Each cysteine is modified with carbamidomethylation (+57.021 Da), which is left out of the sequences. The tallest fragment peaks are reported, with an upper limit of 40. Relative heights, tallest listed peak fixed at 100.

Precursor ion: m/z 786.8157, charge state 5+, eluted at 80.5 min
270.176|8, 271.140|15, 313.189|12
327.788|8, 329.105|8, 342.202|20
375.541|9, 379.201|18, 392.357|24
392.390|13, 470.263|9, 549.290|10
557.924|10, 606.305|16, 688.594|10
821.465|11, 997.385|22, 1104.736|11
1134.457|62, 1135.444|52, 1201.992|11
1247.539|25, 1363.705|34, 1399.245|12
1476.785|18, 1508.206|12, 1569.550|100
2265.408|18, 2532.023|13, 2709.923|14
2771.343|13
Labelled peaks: internal-AQA (271.140), internal-IAQ (313.189), internal-IID (342.202), y3 (379.201), internal-IDLQ (470.263), y8 (997.385), y9 (1134.457), y10 (1247.539)
Potential peptides:
1) IIKPDKKPVTPLEEEIAQAIIDLQIHDDWSDTMK, 60%
Measured neutral mass: 3929.042 Da

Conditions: Sample from Schistosoma mansoni. Conditions of this sample: material: esophageal fragment; time: adult, 45 days after mouse infection. The proteins underwent trypsin digestion.